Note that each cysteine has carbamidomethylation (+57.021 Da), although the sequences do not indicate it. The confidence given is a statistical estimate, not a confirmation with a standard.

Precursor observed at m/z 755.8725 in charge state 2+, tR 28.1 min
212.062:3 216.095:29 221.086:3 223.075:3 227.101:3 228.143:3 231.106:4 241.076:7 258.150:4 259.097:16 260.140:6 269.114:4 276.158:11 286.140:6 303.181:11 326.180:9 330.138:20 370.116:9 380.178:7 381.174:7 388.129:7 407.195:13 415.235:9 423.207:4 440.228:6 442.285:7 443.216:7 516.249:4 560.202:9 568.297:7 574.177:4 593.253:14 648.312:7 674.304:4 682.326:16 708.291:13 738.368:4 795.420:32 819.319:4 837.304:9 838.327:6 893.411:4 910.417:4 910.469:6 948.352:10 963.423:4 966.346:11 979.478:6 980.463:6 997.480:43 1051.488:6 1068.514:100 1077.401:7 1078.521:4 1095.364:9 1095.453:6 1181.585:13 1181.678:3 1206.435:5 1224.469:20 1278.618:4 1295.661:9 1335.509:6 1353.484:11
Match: TNNIASDINQHQR (0.99)
Formula: C60H99N23O23 | Precursor error: +1.3 ppm | Explained intensity: 49% | Bonds covered: 9 of 12 | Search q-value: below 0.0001 | Order not fixed by the main ion series: T1-N2, S6-D7, Q12-R13
Explained peaks: y2 = 303.181, y3 = 440.228, y4 = 568.297, y5 = 682.326, y6 = 795.420, y8 = 997.480, y9 = 1068.514, y10 = 1181.585, y11 = 1295.661, b2 = 216.095, b3 = 330.138, y3-NH3 = 423.207, y7-NH3 = 893.411, y8-H2O = 979.478, y8-NH3 = 980.463, y9-NH3 = 1051.488, y11-NH3 = 1278.618

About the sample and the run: In terms of species, the sample is from Oncorhynchus mykiss. Sample conditions: material: posterior intestinal mucosa; treatment: Yersinia ruckeri biotype 2 (A7959-11) bath exposure; time: 3 days post exposure; extract: FASP tryptic digest. Enzyme: trypsin. The data come from TripleTOF 5600.